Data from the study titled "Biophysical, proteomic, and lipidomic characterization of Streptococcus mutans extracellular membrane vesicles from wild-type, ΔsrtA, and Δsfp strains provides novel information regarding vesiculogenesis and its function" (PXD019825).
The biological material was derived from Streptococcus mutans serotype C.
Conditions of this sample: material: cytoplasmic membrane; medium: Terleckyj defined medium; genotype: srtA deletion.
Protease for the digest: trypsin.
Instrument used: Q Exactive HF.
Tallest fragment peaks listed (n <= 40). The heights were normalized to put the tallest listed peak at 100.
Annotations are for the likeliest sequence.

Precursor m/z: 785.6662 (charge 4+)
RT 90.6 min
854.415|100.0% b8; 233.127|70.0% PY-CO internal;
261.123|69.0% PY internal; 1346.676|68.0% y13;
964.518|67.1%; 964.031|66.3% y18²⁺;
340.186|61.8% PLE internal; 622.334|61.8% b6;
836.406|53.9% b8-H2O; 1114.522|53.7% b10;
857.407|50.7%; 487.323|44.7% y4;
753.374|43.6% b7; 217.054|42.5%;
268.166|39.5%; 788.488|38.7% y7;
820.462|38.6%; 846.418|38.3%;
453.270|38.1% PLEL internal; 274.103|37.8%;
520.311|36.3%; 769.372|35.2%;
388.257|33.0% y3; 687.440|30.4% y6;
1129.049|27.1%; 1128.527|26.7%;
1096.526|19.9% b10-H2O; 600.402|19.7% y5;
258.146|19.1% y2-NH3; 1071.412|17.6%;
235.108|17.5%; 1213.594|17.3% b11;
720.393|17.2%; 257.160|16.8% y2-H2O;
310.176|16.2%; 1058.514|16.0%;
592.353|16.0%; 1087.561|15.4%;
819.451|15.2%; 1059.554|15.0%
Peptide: ASHVNIMTPYVPLELKGEGDEATSLVIQK (fairly high, 90%)
PTMs: none
Elemental formula: C139H227N35O45S
Monoisotopic mass: 3138.6271 Da
Precursor mass error: +2.7 ppm
Matched intensity: 61%
Cleavages seen: 11 of 28
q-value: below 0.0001
Protein match: Thioredoxin reductase (trxB, Q8KWU2)
Protein positions: 126-154